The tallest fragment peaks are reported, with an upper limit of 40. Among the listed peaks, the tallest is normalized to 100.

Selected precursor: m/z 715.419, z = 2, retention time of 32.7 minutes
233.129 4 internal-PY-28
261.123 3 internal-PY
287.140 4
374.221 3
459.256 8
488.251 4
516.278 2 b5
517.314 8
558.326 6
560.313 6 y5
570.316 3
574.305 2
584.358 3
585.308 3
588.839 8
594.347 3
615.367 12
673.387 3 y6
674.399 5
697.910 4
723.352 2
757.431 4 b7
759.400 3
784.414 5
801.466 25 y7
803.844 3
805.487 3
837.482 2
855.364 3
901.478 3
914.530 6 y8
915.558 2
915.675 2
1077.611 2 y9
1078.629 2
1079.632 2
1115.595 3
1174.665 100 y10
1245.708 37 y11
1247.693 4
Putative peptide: ALAPYLQLTNAVR (confident)
Elemental formula: C65H108N18O18 | Explained intensity: 62% | Bond coverage: 7 of 12 | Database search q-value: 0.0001 | Measured neutral mass: 1428.823 Da

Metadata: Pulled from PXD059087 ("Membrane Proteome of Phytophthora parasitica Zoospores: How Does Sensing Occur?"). Derived from Phytophthora nicotianae. The peptides come from proteins digested with trypsin. Run on timsTOF Pro.